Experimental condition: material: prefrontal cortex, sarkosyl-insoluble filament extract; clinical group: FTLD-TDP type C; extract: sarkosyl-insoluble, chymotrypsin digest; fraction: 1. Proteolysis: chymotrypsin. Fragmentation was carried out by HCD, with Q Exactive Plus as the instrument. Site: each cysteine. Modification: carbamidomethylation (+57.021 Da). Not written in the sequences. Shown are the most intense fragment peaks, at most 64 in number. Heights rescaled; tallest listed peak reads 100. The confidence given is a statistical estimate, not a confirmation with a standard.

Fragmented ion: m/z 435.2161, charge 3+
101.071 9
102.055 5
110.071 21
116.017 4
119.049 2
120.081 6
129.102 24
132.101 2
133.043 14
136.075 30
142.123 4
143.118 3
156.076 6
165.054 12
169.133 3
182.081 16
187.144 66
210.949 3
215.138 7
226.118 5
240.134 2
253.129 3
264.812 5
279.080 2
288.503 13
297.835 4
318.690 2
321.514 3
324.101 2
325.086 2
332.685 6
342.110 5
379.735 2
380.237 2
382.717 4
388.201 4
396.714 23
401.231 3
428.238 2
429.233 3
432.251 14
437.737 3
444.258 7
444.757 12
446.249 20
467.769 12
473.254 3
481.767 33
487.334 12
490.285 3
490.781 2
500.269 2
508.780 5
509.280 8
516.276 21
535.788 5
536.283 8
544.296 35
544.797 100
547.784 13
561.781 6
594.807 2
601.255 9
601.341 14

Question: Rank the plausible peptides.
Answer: RRDVHQVACY
Confidence: 0.99

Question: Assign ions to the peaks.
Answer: 101.071 (imm(Q)) | 110.071 (imm(H)) | 133.043 (imm(C(cam))) | 136.075 (imm(Y)) | 182.081 (y1) | 324.101 (y2-H2O) | 332.685 (b5^2) | 342.110 (y2) | 388.201 (b6-NH3^2) | 396.714 (b6^2) | 428.238 (b3) | 437.737 (b7-NH3^2) | 446.249 (b7^2) | 473.254 (b8-NH3^2) | 481.767 (b8^2) | 561.781 (b9^2)

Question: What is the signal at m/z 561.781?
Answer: Ion b9^2 is the peak at m/z 561.781: the first 9 residues (RRDVHQVAC), charge 2+.